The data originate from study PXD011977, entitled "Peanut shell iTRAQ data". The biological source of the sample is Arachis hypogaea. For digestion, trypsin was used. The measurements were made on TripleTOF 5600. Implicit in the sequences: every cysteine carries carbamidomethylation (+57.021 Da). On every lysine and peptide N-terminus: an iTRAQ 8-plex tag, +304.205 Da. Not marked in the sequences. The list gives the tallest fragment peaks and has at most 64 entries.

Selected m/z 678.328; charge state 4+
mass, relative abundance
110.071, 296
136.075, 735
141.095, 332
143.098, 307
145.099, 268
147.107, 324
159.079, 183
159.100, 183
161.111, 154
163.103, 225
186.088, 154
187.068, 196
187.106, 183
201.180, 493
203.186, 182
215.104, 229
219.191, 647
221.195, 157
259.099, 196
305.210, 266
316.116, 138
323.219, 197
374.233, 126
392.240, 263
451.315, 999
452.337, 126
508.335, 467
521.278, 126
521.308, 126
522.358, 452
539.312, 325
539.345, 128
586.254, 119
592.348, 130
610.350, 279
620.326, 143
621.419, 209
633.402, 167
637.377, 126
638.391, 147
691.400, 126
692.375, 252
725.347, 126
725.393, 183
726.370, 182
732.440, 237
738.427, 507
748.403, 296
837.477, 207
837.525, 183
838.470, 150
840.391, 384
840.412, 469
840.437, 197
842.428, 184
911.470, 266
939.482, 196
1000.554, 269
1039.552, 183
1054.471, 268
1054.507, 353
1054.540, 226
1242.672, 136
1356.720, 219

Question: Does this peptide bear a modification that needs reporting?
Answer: None to report.

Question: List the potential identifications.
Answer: SFADDVDVDAEGNAYVTDAK
Chance of being right: 99%

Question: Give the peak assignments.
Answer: 451.315 y1 | 136.075 Imm-Y | 738.427 y4 | 840.412 b5 | 522.358 y2 | 1054.507 b7 | 539.312 b2 | 610.350 b3 | 1000.554 y6 | 305.210 tag ion | 392.240 b1 | 939.482 b6 | 1242.672 y9 | 592.348 b3-H2O | 521.308 b2-H2O | 637.377 y3

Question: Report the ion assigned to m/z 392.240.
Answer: The signal at m/z 392.240 is annotated b1: the first residue (S), charge 1+.

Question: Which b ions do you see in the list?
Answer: b1, b2, b3, b5, b6 and b7.

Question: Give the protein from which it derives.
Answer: SMP-30/Gluconolactonase/LRE-like region domain-containing protein (Ahy_B09g096037, A0A444XHY4), residues 152 to 171.